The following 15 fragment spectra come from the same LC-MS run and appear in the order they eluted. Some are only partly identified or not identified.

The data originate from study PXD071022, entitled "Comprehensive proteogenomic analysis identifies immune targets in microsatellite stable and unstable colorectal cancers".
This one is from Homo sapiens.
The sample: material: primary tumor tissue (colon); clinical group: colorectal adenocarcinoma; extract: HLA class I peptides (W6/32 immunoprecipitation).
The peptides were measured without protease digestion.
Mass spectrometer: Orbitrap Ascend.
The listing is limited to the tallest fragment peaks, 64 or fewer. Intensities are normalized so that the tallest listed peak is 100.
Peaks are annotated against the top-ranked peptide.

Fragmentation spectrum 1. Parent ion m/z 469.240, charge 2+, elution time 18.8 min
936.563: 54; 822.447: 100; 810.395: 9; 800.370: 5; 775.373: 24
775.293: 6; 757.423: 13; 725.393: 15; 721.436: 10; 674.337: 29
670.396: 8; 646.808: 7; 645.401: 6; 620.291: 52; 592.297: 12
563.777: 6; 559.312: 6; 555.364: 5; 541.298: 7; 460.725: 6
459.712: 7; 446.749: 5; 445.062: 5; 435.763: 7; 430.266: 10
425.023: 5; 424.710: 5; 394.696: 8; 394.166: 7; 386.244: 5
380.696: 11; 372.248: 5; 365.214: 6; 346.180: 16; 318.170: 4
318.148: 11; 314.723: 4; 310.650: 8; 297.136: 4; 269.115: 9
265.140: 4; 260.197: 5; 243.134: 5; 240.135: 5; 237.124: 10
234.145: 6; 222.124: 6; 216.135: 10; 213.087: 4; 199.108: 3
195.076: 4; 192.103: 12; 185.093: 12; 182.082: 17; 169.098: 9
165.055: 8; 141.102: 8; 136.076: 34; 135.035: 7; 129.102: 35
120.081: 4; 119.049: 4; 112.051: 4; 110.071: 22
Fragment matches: nothing assigned
Candidate: not identified

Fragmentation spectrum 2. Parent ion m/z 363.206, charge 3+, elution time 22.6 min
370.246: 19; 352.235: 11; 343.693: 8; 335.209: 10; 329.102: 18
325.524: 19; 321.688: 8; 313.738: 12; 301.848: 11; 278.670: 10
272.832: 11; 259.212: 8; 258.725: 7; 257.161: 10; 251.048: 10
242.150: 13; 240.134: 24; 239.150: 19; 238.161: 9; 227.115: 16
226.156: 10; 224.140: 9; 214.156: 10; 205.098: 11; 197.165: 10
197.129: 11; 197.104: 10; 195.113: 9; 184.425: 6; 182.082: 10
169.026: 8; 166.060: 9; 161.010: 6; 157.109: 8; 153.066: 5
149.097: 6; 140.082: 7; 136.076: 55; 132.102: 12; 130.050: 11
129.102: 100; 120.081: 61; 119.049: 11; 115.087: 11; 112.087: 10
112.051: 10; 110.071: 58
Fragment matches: nothing assigned
Candidate: no peptide assigned

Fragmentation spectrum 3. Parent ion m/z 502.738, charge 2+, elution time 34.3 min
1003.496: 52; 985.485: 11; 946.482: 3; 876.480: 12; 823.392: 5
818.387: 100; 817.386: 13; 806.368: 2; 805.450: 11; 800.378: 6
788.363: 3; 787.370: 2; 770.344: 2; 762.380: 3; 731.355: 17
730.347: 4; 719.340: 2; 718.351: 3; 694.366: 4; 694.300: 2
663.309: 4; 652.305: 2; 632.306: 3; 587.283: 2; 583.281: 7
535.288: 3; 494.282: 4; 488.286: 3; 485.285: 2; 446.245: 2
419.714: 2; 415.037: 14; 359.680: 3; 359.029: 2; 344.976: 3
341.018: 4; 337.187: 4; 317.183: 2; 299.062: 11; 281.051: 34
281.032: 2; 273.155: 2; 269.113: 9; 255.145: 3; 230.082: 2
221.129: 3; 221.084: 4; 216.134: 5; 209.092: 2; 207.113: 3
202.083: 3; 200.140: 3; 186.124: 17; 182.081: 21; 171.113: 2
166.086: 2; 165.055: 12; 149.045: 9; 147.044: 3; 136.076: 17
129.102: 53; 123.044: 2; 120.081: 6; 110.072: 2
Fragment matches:
m/z 182.081: y1
m/z 269.113: y2
m/z 216.134: b2
m/z 317.183: b3
m/z 535.288: b5
m/z 823.392: b8
m/z 446.245: b4-H2O
m/z 632.306: b6-NH3
m/z 718.351: b7-H2O
m/z 719.340: b7-NH3
m/z 359.680: b7-H2O²⁺
m/z 806.368: b8-NH3
m/z 120.081: F immonium
m/z 136.076: Y immonium
Candidate: SKTFANSSY
Chance of being right: 0.90
Monoisotopic mass: 1003.4611 Da; Backbone bonds with an ion: 5 of 8; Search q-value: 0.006
Apparently also in the isolation window: GKSFSRSSF (2+, m/z 501.75): y1 166.086, b2 186.124, b3 273.155, y5 583.281, y6 730.347, y7 817.386

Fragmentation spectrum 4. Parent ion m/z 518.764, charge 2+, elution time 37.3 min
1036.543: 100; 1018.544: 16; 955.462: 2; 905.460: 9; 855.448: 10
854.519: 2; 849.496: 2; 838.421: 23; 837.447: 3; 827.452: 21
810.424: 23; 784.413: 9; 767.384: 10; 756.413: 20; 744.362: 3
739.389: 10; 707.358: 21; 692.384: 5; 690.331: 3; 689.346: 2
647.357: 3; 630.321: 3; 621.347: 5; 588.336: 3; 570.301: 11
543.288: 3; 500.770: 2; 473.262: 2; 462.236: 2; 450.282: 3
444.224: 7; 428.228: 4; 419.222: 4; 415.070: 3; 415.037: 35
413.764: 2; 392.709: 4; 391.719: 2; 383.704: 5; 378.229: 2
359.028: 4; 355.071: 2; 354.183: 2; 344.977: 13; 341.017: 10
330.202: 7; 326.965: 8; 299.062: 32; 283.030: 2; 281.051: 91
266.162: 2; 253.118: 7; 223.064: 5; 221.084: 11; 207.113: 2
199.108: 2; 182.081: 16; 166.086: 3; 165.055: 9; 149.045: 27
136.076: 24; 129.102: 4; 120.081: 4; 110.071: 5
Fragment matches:
m/z 182.081: y1
m/z 253.118: y2
m/z 266.162: b2
m/z 450.282: b4
m/z 621.347: b6
m/z 784.413: b7
m/z 392.709: b7²⁺
m/z 855.448: b8
m/z 428.228: b8²⁺
m/z 767.384: b7-NH3
m/z 383.704: b7-H2O²⁺
m/z 838.421: b8-NH3
m/z 419.222: b8-H2O²⁺
m/z 756.413: a7
m/z 827.452: a8
m/z 110.071: H immonium
m/z 136.076: Y immonium
Candidate: HKALGNYAY
Chance of being right: 0.90
Monoisotopic mass: 1035.5138 Da; Backbone bonds with an ion: 5 of 8; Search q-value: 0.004

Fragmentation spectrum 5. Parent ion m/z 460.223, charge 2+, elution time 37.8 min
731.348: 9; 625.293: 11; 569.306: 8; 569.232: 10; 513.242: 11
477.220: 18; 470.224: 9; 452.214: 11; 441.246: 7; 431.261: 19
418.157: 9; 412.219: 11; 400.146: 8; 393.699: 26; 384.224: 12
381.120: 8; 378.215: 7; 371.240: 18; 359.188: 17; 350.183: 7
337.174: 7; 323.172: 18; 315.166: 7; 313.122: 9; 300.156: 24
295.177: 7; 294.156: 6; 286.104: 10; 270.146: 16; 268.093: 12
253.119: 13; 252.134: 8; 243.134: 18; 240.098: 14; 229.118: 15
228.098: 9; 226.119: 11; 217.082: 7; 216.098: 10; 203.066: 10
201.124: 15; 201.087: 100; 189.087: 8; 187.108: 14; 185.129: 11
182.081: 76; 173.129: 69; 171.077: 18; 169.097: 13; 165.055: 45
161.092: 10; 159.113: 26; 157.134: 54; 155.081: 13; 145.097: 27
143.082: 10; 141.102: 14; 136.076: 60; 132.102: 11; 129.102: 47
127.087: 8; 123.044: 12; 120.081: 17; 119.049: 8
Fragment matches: nothing assigned
Candidate: not identified

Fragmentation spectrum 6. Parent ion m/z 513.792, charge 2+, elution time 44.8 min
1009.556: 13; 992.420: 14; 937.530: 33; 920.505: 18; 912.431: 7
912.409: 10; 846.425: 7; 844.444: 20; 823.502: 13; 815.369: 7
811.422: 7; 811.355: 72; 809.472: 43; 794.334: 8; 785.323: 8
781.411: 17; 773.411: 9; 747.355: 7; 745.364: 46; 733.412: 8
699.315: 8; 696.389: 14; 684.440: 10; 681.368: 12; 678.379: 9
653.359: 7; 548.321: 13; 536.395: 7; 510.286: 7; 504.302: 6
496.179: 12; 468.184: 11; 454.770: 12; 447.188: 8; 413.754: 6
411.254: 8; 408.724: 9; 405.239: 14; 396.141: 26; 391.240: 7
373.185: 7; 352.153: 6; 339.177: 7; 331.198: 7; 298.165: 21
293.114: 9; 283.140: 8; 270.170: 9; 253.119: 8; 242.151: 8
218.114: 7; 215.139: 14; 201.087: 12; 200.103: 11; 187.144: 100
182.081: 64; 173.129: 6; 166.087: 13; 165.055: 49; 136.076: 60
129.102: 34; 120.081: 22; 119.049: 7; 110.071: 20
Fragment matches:
m/z 218.114: y2
m/z 331.198: y3
m/z 510.286: b4
m/z 696.389: b6
m/z 809.472: b7
m/z 405.239: b7²⁺
m/z 937.530: b8
m/z 200.103: y2-H2O
m/z 201.087: y2-NH3
m/z 678.379: b6-H2O
m/z 920.505: b8-NH3
m/z 110.071: H immonium
Candidate: KMLHSVLQA
Chance of being right: 0.85
Alternatives: none of these, 0.15
Monoisotopic mass: 1025.5692 Da; Backbone bonds with an ion: 4 of 8; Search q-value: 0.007

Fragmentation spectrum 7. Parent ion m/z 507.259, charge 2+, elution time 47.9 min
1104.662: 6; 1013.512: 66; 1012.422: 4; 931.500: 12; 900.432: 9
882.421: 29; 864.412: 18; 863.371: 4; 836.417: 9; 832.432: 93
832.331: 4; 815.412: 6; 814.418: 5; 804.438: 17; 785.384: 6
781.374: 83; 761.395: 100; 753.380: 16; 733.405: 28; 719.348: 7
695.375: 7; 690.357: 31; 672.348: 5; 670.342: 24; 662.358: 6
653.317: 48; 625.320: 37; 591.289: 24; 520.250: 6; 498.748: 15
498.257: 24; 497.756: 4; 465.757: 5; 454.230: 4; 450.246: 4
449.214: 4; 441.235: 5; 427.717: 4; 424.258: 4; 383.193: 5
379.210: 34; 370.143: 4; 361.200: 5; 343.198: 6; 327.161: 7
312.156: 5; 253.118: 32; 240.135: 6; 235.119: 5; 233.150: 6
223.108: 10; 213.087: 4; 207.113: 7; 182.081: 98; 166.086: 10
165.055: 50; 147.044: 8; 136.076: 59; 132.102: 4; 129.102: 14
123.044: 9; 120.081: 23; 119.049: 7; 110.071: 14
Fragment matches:
m/z 182.081: y1
m/z 253.118: y2
m/z 379.210: b3
m/z 591.289: b5
m/z 690.357: b6
m/z 761.395: b7
m/z 832.432: b8
m/z 361.200: b3-H2O
m/z 672.348: b6-H2O
m/z 814.418: b8-H2O
m/z 815.412: b8-NH3
m/z 662.358: a6
m/z 733.405: a7
m/z 804.438: a8
m/z 498.257: parent-H2O²⁺
m/z 498.748: parent-NH3²⁺
m/z 1013.512: parent
m/z 213.087: int PD
m/z 235.119: int HP
m/z 312.156: int PDV
m/z 383.193: int PDVA
m/z 449.214: int HPDV
m/z 454.230: int PDVAA
m/z 110.071: H immonium
m/z 136.076: Y immonium
Candidate: LQHPDVAAY
Chance of being right: 0.98
Monoisotopic mass: 1012.4978 Da; Backbone bonds with an ion: 5 of 8; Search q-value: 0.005

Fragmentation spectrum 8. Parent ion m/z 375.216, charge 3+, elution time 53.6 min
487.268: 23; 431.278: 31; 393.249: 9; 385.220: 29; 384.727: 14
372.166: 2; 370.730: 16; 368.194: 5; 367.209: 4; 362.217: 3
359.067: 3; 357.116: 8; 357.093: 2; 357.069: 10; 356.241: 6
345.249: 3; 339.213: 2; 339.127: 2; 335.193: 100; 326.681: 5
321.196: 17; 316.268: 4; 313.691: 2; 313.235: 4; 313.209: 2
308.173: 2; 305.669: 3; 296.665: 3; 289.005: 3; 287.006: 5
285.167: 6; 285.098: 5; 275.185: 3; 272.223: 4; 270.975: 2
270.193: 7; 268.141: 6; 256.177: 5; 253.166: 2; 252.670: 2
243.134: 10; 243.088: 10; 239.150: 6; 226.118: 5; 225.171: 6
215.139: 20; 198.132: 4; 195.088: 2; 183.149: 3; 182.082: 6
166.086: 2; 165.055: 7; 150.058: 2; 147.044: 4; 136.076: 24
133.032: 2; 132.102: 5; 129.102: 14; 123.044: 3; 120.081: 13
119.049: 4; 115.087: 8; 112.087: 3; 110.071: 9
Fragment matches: nothing assigned
Candidate: none found

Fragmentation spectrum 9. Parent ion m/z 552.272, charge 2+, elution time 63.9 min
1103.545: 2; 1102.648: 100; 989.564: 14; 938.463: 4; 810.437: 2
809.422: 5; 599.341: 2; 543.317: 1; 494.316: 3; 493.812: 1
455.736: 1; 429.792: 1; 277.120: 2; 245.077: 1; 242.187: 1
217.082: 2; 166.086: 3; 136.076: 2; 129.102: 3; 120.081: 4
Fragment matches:
m/z 166.086: y1
m/z 809.422: b7
m/z 938.463: b8
m/z 277.120: y2-H2O
m/z 120.081: F immonium
Candidate: HKLDISDEF
Chance of being right: 0.70
Alternatives: none of these, 0.30

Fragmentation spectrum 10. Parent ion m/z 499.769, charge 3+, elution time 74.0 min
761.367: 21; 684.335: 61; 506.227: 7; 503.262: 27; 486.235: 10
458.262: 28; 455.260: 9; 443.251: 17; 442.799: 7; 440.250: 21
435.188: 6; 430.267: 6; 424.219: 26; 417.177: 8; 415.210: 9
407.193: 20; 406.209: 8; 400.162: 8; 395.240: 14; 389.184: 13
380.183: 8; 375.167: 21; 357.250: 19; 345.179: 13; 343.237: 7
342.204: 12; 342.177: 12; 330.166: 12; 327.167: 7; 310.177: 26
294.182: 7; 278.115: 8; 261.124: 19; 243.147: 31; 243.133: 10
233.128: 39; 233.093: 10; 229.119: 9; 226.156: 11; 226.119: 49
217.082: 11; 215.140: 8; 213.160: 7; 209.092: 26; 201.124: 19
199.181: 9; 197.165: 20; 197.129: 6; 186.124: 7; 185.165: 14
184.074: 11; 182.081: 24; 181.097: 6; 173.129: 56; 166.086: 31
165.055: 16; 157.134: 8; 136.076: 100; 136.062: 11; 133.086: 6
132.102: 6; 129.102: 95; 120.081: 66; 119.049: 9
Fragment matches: nothing assigned
Candidate: no reliable match

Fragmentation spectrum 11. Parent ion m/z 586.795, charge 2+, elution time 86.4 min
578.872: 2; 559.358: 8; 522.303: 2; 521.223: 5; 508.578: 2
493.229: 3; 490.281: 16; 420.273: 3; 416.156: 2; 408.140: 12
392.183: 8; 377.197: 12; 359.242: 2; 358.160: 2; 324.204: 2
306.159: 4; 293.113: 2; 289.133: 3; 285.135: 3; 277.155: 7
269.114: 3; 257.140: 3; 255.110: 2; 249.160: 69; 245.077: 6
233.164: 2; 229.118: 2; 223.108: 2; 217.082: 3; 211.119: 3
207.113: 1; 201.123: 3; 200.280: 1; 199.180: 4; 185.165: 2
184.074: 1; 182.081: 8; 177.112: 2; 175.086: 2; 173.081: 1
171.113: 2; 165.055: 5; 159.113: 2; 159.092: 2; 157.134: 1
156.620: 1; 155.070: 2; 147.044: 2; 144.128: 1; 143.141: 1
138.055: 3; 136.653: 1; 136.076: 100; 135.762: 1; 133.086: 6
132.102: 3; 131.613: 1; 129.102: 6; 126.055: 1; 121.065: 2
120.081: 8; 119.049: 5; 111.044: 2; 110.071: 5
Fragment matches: nothing assigned
Candidate: no reliable match

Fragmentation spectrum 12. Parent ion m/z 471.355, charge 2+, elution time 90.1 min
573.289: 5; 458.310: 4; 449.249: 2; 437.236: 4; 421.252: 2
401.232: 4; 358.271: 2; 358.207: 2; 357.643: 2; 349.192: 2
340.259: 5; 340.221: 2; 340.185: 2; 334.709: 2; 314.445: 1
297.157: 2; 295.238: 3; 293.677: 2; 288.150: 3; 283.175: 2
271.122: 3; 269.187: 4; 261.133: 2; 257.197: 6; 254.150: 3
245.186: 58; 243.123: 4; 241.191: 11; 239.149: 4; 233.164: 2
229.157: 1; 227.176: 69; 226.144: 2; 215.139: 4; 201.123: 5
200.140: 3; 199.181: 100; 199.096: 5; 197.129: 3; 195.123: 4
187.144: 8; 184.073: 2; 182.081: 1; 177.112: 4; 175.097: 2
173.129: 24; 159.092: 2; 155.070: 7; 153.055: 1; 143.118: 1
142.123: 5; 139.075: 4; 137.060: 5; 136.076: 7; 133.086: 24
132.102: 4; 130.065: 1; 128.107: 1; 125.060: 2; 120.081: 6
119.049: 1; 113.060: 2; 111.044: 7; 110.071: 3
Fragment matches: nothing assigned
Candidate: no reliable match

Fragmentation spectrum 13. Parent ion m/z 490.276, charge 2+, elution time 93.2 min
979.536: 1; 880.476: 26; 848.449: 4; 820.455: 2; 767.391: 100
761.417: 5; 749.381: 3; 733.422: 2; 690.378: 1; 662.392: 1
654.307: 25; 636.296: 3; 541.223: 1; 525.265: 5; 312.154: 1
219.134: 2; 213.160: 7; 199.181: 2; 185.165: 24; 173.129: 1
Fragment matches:
m/z 654.307: y6
m/z 767.391: y7
m/z 880.476: y8
m/z 213.160: b2
m/z 636.296: y6-H2O
m/z 749.381: y7-H2O
m/z 185.165: a2
Candidate: VLLSFSQSV
Chance of being right: 0.85
Alternatives: none of these, 0.15
Monoisotopic mass: 978.5386 Da; Backbone bonds with an ion: 3 of 8; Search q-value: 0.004

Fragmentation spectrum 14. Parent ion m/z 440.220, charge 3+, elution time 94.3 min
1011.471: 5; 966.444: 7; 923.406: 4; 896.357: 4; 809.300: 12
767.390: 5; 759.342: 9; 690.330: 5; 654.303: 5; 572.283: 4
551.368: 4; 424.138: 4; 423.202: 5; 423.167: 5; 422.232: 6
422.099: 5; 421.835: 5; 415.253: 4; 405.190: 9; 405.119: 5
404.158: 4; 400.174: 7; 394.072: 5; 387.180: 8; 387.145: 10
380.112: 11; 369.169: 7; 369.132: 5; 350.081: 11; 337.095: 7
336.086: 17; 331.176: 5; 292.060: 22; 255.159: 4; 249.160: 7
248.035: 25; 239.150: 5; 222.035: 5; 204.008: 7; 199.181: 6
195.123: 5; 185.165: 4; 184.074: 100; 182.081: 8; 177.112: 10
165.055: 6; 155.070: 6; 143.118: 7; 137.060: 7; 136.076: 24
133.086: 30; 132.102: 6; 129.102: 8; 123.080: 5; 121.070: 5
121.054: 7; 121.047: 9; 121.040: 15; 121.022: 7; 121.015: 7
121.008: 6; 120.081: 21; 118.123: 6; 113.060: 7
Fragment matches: nothing assigned
Candidate: unassigned

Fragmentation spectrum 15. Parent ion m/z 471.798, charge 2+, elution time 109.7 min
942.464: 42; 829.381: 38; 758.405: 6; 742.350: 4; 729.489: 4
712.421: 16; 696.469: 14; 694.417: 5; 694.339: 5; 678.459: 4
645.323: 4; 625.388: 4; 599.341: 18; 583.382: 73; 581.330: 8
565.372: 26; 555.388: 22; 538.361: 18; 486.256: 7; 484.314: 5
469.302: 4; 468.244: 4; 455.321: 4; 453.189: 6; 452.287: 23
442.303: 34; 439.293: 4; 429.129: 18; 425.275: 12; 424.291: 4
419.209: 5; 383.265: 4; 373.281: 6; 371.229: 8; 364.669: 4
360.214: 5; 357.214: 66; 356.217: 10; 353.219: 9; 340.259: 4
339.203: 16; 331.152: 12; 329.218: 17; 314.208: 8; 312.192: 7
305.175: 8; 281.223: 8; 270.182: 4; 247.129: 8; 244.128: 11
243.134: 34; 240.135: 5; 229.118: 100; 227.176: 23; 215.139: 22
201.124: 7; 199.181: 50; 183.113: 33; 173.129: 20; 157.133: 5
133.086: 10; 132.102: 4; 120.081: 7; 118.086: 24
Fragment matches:
m/z 118.086: y1
m/z 247.129: y2
m/z 360.214: y3
m/z 227.176: b2
m/z 314.208: b3
m/z 371.229: b4
m/z 583.382: b6
m/z 696.469: b7
m/z 229.118: y2-H2O
m/z 353.219: b4-H2O
m/z 452.287: b5-H2O
m/z 565.372: b6-H2O
m/z 678.459: b7-H2O
m/z 199.181: a2
m/z 555.388: a6
m/z 244.128: int SGV
m/z 270.182: int GVI
m/z 356.217: int ILE
m/z 357.214: int LSGV
m/z 383.265: int GVIL
Candidate: ILSGVILEV
Chance of being right: 0.95
Monoisotopic mass: 941.5797 Da; Backbone bonds with an ion: 6 of 8; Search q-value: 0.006